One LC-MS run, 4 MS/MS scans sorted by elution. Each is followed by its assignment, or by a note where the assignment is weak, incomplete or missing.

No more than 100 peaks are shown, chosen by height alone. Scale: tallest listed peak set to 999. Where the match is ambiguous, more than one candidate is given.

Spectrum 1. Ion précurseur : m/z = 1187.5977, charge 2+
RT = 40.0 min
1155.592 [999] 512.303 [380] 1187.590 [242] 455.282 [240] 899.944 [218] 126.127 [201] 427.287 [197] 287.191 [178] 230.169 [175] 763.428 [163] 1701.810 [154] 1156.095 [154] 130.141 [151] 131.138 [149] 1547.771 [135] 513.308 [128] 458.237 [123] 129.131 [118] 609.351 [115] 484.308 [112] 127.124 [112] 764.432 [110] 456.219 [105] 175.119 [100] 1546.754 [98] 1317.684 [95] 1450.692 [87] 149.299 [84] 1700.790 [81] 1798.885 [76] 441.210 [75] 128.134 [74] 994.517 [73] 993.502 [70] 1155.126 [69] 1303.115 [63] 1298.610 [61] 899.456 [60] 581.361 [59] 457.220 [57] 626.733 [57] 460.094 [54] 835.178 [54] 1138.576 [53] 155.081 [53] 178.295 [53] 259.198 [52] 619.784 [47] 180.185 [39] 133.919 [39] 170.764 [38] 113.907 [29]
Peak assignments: y1 +R at 175.119; y4 +PGE at 458.237; b1 +(+229.16)-G at 287.191; b3 +PA at 455.282; b4 +G at 512.303; b5 +P at 609.351; b7 +PG at 763.428; y4-NH3 at 441.210; a1 at 259.198; a3 at 427.287; a4 at 484.308; a5 at 581.361; whole tag at 230.169; tag reporter at 126.127; tag reporter at 127.124; tag reporter at 128.134; tag reporter at 129.131; tag reporter at 130.141; tag reporter at 131.138; b4 13C at 513.308; b7 13C at 764.432
Sequences that fit: {"(+229.16)-GPAGPPGPPGASGSP(+15.99)GLQGMPGER via the M+1 peak": "35%", "(+229.16)-GPAGPPGPP(+15.99)GASGSPGLQGMPGER via the M+1 peak": "35%", "(+229.16)-GPAGPPGPPGASGSPGLQGM(+15.99)PGER via the M+1 peak": "15%"}
The fragments leave the site open.

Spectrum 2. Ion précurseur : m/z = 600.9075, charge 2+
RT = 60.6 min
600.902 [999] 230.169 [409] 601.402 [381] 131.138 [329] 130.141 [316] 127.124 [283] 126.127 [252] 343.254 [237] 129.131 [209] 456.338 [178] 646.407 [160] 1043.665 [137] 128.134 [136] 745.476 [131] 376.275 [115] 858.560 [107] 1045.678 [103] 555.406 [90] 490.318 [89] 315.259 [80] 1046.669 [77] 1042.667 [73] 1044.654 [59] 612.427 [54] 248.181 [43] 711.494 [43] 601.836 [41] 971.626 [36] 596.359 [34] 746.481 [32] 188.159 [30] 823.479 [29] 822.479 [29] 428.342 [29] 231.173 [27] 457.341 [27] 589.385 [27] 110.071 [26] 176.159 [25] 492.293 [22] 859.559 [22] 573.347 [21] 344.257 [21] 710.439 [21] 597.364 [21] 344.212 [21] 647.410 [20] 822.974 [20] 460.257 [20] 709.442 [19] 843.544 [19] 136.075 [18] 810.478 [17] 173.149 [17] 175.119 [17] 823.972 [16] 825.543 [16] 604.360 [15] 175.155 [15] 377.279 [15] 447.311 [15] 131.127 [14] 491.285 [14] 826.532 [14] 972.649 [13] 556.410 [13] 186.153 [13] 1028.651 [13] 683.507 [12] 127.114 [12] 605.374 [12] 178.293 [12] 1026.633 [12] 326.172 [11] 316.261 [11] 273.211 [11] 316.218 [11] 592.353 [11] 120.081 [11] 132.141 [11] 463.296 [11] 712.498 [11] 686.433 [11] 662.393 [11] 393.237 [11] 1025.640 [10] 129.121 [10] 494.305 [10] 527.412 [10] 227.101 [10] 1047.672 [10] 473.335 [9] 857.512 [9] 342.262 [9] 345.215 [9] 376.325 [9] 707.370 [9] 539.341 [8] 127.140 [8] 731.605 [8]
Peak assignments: y1 +K(+229.16) at 376.275; y2 +N at 490.318; y3 +V at 589.385; y4 +G at 646.407; y5 +V at 745.476; y6 +I at 858.560; b1 +(+229.16)-L at 343.254; b2 +I at 456.338; b3 +V at 555.406; b4 +G at 612.427; b5 +V at 711.494; b6 +N at 825.543; a1 at 315.259; a2 at 428.342; a3 at 527.412; whole tag at 230.169; tag reporter at 126.127; tag reporter at 127.124; tag reporter at 127.140; tag reporter at 128.134; tag reporter at 129.131; tag reporter at 130.141; tag reporter at 131.138; tag reporter 13C at 132.141; whole tag 13C at 231.173; a1 13C at 316.261; b1 13C at 344.257; y1 13C at 377.279; b2 13C at 457.341; b3 13C at 556.410; y4 13C at 647.410; b5 13C at 712.498; y5 13C at 746.481; y6 13C at 859.559
Sequences that fit: {"(+229.16)-LIVGVNK(+229.16)": "95%"}
Mods: a TMT 6/10/11-plex tag on the N-terminus and a TMT 6/10/11-plex tag on K7
Molecular formula: C50[13C]8H103N11[15N]2O13

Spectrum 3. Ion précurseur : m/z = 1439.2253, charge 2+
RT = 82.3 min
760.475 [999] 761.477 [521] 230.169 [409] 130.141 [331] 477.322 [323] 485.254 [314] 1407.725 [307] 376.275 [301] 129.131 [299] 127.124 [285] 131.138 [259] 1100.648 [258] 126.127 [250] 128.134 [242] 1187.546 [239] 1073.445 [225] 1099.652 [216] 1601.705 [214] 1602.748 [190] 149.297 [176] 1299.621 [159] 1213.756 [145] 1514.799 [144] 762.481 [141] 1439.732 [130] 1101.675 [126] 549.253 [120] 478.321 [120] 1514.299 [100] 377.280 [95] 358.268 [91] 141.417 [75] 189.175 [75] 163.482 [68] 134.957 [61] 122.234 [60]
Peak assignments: y1 +K(+229.16) at 376.275; y2 +T at 477.322; y5 +PSV at 760.475; y8 +PLE at 1099.652; b3 +(+229.16)-M(+15.99)GD at 549.253; b3-CH4SO at 485.254; b11-CH4SO at 1299.621; whole tag at 230.169; tag reporter at 126.127; tag reporter at 127.124; tag reporter at 128.134; tag reporter at 129.131; tag reporter at 130.141; tag reporter at 131.138; y1 13C at 377.280; y2 13C at 478.321; y5 13C at 761.477; y5 13C2 at 762.481; y8 13C at 1100.648
Sequences that fit: {"(+229.16)-M(+15.99)GDEGGESELLGEDLPLEPSVTK(+229.16) via the M+1 peak": "60%"}

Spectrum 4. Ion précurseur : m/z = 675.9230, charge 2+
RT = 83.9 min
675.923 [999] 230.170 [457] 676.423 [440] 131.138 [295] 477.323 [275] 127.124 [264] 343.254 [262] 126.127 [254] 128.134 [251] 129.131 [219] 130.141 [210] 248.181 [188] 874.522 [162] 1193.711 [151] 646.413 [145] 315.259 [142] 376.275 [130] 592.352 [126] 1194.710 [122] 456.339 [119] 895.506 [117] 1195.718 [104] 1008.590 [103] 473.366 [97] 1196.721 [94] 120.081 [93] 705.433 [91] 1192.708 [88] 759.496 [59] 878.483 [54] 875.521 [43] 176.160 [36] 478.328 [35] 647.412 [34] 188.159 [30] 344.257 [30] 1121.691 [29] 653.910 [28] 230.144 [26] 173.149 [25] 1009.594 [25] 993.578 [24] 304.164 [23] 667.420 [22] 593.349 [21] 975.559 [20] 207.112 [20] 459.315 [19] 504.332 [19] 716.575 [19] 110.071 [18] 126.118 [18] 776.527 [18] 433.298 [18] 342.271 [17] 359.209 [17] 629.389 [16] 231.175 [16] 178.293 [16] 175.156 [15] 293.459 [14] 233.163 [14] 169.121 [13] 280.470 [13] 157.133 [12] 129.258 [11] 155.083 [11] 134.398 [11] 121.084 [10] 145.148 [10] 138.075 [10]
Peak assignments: y1 +K(+229.16) at 376.275; y2 +T at 477.323; y3 +D at 592.352; y4 +I at 705.433; y5 +W(+3.99) at 895.506; y6 +L at 1008.590; b1 +(+229.16)-L at 343.254; b2 +L at 456.339; b3 +W(+3.99) at 646.413; b4 +I at 759.496; b5 +D at 874.522; y2-H2O at 459.315; y5-NH3 at 878.483; a1 at 315.259; precursor^2 at 675.923; internal LW(+3.99) at 304.164; whole tag at 230.170; tag reporter at 126.118; tag reporter at 126.127; tag reporter at 127.124; tag reporter at 128.134; tag reporter at 129.131; tag reporter at 130.141; tag reporter at 131.138; whole tag 13C at 231.175; b1 13C at 344.257; y2 13C at 478.328; b3 13C at 647.412; precursor^2 13C at 676.423; b5 13C at 875.521; y6 13C at 1009.594
Sequences that fit: {"(+229.16)-LLW(+3.99)IDTK(+229.16)": "90%"}
Mods: a TMT 6/10/11-plex tag on the N-terminus, oxidation to kynurenine on W3 and a TMT 6/10/11-plex tag on K7
Molecular formula: C58[13C]8H109N11[15N]2O16

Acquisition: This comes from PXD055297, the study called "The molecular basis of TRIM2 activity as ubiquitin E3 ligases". The study covers Homo sapiens and Mus musculus. enzyme=trypsin. The method of fragmentation was HCD.